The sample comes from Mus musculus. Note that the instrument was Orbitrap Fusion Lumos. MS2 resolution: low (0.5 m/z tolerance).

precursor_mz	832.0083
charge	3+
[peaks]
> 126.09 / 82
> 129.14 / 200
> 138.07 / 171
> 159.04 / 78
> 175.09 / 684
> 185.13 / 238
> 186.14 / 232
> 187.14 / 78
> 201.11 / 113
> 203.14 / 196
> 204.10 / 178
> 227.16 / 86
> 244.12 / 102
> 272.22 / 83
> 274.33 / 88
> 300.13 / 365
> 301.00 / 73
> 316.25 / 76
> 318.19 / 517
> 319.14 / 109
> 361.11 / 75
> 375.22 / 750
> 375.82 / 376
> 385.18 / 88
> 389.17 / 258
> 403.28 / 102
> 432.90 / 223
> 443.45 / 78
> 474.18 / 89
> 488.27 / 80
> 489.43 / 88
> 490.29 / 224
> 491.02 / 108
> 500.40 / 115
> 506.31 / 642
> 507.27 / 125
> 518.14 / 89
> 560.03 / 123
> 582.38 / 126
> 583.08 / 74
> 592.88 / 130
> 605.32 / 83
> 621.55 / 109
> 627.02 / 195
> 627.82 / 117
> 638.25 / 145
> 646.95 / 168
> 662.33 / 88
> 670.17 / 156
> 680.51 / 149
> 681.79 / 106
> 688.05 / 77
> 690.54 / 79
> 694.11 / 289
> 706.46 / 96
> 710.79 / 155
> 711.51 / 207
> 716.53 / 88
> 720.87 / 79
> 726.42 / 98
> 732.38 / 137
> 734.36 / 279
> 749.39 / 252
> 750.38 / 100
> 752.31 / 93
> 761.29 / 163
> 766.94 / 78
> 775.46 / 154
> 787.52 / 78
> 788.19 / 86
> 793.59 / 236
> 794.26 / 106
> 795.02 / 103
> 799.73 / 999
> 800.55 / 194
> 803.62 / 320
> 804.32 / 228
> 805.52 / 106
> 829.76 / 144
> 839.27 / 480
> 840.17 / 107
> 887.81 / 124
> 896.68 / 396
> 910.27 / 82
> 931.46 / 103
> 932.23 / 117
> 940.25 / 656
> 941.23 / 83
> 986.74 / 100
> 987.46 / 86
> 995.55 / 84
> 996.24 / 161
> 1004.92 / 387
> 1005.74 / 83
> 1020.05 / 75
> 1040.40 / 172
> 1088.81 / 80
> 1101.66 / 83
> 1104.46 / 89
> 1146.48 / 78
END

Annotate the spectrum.
506.31 → y4
662.33 → y5
375.22 → y6^2
432.90 → y7^2
1146.48 → y20^2
203.14 → b2
318.19 → b3
389.17 → b4
518.14 → b5
605.32 → b6
1104.46 → b11
488.27 → y4-18
732.38 → y6-17
646.95 → y11-98^2
803.62 → y14-98^2
839.27 → y15-98^2
896.68 → y16-98^2
940.25 → y17-98^2
300.13 → b3-18
766.94 → b15-98^2
175.09 → y1 or a2
749.39 → y6 or b14-18^2
799.73 → precursor-98^3
507.27 → y4 M+1

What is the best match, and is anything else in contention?
DSDAESDAGKKES[+79.9663]DDDSRPPHR [99%]

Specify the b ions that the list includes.
b2, b3, b4, b5, b6 and b11.

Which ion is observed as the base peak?
At m/z 799.73: precursor-98^3, corresponding to the whole peptide after loss of phosphoric acid.